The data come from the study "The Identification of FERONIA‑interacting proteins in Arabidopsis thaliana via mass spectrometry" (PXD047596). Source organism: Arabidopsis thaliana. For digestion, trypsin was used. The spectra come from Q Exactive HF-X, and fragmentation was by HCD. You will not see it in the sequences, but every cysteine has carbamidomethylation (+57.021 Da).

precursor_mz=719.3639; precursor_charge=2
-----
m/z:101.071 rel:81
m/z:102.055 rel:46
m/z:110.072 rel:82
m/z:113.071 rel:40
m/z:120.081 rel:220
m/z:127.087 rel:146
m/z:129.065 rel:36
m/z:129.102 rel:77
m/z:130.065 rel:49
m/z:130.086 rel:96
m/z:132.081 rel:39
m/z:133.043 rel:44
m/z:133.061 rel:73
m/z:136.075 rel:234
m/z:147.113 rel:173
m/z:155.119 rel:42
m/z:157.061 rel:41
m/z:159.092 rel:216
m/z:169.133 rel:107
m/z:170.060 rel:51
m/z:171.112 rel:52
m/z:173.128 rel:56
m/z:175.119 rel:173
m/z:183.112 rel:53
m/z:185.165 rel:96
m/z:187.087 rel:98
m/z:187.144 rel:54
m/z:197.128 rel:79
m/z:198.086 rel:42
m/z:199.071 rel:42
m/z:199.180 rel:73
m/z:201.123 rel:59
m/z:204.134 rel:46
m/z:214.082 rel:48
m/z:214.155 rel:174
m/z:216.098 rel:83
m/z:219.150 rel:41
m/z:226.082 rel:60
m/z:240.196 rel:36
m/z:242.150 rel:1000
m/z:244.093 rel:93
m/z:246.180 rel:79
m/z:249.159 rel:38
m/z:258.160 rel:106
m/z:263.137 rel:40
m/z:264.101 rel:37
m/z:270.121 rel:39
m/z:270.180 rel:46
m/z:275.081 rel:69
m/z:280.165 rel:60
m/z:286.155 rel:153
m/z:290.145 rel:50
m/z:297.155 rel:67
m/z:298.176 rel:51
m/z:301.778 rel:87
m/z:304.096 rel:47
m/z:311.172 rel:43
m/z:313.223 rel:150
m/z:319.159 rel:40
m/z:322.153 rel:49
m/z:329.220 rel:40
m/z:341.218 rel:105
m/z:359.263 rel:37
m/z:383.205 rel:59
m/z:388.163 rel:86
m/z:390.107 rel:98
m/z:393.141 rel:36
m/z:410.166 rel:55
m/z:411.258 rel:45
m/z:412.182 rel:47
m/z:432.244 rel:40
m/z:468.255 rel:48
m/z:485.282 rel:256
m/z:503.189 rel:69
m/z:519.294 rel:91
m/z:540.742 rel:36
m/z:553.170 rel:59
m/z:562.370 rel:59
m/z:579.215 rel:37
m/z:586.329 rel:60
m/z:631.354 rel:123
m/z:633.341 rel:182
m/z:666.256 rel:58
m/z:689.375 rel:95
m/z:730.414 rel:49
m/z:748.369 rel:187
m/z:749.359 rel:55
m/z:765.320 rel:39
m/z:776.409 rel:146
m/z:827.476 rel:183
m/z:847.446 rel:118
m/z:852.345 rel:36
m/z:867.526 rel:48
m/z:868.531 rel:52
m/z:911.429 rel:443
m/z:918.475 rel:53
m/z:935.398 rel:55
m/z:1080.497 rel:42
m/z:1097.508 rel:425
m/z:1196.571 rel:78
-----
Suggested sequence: AGIVWYDNCLVK, probability 99%
Chemical formula: C66H100N16O18S | Error: +0.7 ppm | Share of listed intensity explained: 47% | Bond coverage: 10 of 11 | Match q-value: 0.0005 | Precursor neutral mass: 1436.713 Da
Explained peaks:
101.071 a2
129.065 b2
129.102 y1-H2O
130.086 y1-NH3
133.043 imm. C(cam)
136.075 imm. Y
147.113 y1
159.092 imm. W
214.155 a3
242.150 b3
246.180 y2
270.180 int GIV
313.223 a4
341.218 b4
359.263 y3
388.163 int NCL
390.107 int DNC
393.141 int YDN
503.189 int DNCL
519.294 y4
540.742 y8-NH3^2
553.170 int YDNC
579.215 int WYDN
633.341 y5
748.369 y6
911.429 y7
1080.497 y8-NH3
1097.508 y8
1196.571 y9